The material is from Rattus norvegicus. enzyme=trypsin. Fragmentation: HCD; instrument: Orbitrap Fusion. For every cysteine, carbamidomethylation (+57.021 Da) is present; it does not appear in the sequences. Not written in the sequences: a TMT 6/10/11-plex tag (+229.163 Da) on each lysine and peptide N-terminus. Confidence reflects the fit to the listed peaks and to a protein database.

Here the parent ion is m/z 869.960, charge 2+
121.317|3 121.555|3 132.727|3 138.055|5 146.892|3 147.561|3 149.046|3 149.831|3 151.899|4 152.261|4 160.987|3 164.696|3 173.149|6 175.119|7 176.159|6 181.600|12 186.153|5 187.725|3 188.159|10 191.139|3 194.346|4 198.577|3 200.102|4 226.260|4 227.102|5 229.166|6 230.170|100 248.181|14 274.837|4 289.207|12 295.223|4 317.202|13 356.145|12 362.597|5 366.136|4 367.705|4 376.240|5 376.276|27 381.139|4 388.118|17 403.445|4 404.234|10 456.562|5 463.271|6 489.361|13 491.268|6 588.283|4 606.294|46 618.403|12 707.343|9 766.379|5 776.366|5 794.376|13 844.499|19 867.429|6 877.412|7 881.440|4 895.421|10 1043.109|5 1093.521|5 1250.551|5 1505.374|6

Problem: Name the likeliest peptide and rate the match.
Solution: SSSDTSTPEELK
Posterior probability: 0.99

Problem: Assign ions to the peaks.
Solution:
  230.170 intact tag
  606.294 b(4)
  376.276 y(1)
  844.499 y(5)
  489.361 y(2)
  794.376 b(6)
  317.202 b(1)
  289.207 a(1)
  356.145 int. PEE
  618.403 y(3)
  404.234 b(2)
  895.421 b(7)
  707.343 b(5)
  877.412 b(7)-H2O
  463.271 a(3)
  491.268 b(3)
  867.429 a(7)
  227.102 int. PE
  376.240 a(2)
  1250.551 b(10)
  776.366 b(6)-H2O
  766.379 a(6)
  588.283 b(4)-H2O

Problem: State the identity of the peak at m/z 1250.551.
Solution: Ion b(10) is the peak at m/z 1250.551: the first 10 residues (SSSDTSTPEE), charge 1+.